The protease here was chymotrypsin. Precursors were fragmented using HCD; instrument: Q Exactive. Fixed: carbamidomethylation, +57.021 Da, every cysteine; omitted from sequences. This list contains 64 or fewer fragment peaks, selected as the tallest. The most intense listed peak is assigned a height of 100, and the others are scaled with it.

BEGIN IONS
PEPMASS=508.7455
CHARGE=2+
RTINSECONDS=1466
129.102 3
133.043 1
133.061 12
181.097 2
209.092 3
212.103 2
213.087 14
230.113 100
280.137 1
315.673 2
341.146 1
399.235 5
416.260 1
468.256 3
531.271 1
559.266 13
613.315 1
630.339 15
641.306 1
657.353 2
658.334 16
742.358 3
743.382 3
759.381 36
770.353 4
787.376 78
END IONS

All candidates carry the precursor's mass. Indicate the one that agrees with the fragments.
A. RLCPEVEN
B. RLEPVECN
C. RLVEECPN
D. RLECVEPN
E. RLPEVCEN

D, RLECVEPN.

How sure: 0.99
Matched peaks: 133.043 immonium C(cam), 133.061 y1, 212.103 y2-H2O, 213.087 y2-NH3, 230.113 y2, 280.137 b4^2, 341.146 y3-H2O, 399.235 b3, 531.271 a4, 559.266 b4, 630.339 a5, 641.306 b5-NH3, 658.334 b5, 759.381 a6, 770.353 b6-NH3, 787.376 b6